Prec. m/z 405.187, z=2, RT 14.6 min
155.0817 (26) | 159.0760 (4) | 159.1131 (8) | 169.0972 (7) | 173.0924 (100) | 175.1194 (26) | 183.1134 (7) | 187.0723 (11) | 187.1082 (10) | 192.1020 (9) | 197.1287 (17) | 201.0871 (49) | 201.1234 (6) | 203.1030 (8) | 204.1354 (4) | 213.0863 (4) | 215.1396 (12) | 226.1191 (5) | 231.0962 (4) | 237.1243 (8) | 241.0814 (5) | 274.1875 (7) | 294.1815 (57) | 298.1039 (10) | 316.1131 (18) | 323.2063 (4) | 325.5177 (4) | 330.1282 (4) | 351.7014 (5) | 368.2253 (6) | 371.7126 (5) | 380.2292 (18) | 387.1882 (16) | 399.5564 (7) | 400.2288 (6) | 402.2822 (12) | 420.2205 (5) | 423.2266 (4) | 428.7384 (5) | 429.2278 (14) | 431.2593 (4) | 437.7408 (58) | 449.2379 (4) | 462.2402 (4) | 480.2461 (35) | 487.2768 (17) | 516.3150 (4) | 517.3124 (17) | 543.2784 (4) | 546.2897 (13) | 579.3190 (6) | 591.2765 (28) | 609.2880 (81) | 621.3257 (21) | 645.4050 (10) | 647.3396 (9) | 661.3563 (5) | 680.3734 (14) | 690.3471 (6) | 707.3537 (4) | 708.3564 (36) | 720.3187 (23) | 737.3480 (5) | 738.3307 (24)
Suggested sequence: AEEGEFK
Match confidence: near certain
Modified residues: none
Monoisotopic mass: 808.3603 Da
Share of listed intensity explained: 46%
Bonds covered: 5 of 6
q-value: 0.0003
Protein match: Uncharacterized protein aq_1259 (aq_1259, O67300)
Peaks accounted for:
155.0817 (26) (?) | 159.0760 (4) (int(EG-28)) | 159.1131 (8) (?) | 169.0972 (7) (?) | 173.0924 (100) (a2) | 175.1194 (26) (?) | 183.1134 (7) (?) | 187.0723 (11) (int(EG)) | 187.1082 (10) (?) | 192.1020 (9) (?) | 197.1287 (17) (?) | 201.0871 (49) (b2) | 201.1234 (6) (?) | 203.1030 (8) (?) | 204.1354 (4) (?) | 213.0863 (4) (?) | 215.1396 (12) (?) | 226.1191 (5) (?) | 231.0962 (4) (?) | 237.1243 (8) (?) | 241.0814 (5) (?) | 274.1875 (7) (?) | 294.1815 (57) (y2) | 298.1039 (10) (int(EEG-18)) | 316.1131 (18) (int(EEG)) | 323.2063 (4) (?) | 325.5177 (4) (?) | 330.1282 (4) (b3) | 351.7014 (5) (?) | 368.2253 (6) (?) | 371.7126 (5) (?) | 380.2292 (18) (?) | 387.1882 (16) (?) | 399.5564 (7) (?) | 400.2288 (6) (?) | 402.2822 (12) (?) | 420.2205 (5) (?) | 423.2266 (4) (y3) | 428.7384 (5) (?) | 429.2278 (14) (?) | 431.2593 (4) (?) | 437.7408 (58) (?) | 449.2379 (4) (?) | 462.2402 (4) (?) | 480.2461 (35) (y4) | 487.2768 (17) (?) | 516.3150 (4) (?) | 517.3124 (17) (?) | 543.2784 (4) (?) | 546.2897 (13) (?) | 579.3190 (6) (?) | 591.2765 (28) (y5-18) | 609.2880 (81) (y5) | 621.3257 (21) (?) | 645.4050 (10) (?) | 647.3396 (9) (?) | 661.3563 (5) (?) | 680.3734 (14) (?) | 690.3471 (6) (?) | 707.3537 (4) (?) | 708.3564 (36) (?) | 720.3187 (23) (y6-18) | 737.3480 (5) (?) | 738.3307 (24) (y6)

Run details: Sample species: Aquifex aeolicus. Sample conditions: strain: VF5; material: cells; medium: SME mineral medium with H2/CO2 and thiosulfate; time: late exponential phase; extract: soluble fraction. Digested with trypsin. The instrument in this experiment was Q Exactive; ions were fragmented by HCD.